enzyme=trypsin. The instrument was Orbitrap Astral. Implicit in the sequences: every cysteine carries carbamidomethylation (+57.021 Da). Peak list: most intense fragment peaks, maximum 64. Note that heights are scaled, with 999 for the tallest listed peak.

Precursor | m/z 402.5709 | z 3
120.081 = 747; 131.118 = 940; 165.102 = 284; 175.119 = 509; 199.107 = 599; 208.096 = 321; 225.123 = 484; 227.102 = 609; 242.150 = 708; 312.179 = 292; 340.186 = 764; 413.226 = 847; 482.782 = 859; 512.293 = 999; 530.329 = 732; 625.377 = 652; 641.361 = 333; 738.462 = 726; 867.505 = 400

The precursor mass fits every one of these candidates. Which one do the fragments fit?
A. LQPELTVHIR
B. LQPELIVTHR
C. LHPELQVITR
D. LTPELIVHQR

B, that is, LQPELIVTHR.

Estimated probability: 0.99
Interpreted peaks: y_1 (175.119) | internal PE-CO (199.107) | b_2-NH3 (225.123) | internal PE (227.102) | b_2 (242.150) | y_2 (312.179) | internal PEL (340.186) | y_3 (413.226) | y_8++ (482.782) | y_4 (512.293) | y_5 (625.377) | y_6 (738.462) | y_7 (867.505)